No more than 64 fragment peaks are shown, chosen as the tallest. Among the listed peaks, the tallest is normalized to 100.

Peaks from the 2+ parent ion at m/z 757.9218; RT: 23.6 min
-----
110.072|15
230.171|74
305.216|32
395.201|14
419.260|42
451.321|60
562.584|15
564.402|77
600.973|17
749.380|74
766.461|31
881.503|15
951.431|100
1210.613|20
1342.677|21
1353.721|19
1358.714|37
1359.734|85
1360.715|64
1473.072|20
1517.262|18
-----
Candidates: {"(+304.21)-NSQDSDLK(+304.21)": "99%"}
Modified residues: a TMTpro tag on the N-terminus and a TMTpro tag on K8
Calculated mass: 1513.8233 Da
Matched intensity: 51%
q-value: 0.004
Protein match: Calcium-dependent secretion activator 2 (Cadps2, Q8BYR5)
Position in protein: 472-479
Protein's organism: Mus musculus
Neutral mass: 1513.829 Da
Peak identities:
951.431: b6
564.402: y2
749.380: b4
451.321: y1
419.260: b1
305.216: whole tag
766.461: y4
881.503: y5

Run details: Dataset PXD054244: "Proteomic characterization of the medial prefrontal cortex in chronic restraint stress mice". Derived from Mus musculus. Recorded for this sample: material: medial prefrontal cortex. The digestion used trypsin. Data were collected on Orbitrap Fusion Lumos.